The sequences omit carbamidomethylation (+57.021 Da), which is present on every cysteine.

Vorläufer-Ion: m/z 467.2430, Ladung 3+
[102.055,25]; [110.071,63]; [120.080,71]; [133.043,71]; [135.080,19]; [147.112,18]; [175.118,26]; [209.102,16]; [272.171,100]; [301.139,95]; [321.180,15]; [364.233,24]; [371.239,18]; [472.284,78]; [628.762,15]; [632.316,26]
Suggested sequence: LLHAFGECTVPR (firm)
Share of listed intensity explained: 76%; Cleavages seen: 6 of 11; Precursor neutral mass: 1398.707 Da; Order not fixed by the main ion series: L1-H3, A4-E7
Matched peaks:
[102.055,25] [E immonium]; [110.071,63] [H immonium]; [120.080,71] [F immonium]; [133.043,71] [C(cam) immonium]; [135.080,19] [?]; [147.112,18] [?]; [175.118,26] [y1]; [209.102,16] [int. HA]; [272.171,100] [y2]; [301.139,95] [?]; [321.180,15] [?]; [364.233,24] [b3]; [371.239,18] [y3]; [472.284,78] [y4]; [628.762,15] [?]; [632.316,26] [y5]

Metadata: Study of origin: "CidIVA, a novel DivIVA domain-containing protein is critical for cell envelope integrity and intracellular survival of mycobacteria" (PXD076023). Sample details: organism: Mycobacterium smegmatis; material: cell lysate immunoprecipitate; treatment: anti-FLAG pull-down; time: 12 h growth. Enzymatic digestion was performed using trypsin. The measurements used orbitrap as the mass spectrometer and HCD for fragmentation.